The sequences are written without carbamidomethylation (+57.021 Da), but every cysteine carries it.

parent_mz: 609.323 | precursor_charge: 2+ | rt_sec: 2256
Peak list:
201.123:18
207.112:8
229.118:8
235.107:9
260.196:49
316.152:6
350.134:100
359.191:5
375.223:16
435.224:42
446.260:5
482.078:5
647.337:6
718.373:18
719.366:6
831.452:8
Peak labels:
mz,ion
647.337,y6
718.373,y7
831.452,y8
229.118,b2
316.152,b3
201.123,a2
Top candidate: LDSALAGADKEK
Conf.: 90%
Modified residues: none | Monoisotopic mass: 1216.6299 Da | Bond coverage: 5 of 11 | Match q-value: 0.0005 | Observed mass: 1216.631 Da

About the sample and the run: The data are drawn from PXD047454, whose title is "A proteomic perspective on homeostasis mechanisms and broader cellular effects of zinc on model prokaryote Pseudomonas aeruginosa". The sample derives from Pseudomonas aeruginosa PAO1. Sample details: material: cells; medium: M9 minimal medium; time: 16 h (mid-log phase). Digestion protease: trypsin. Source instrument: Q Exactive.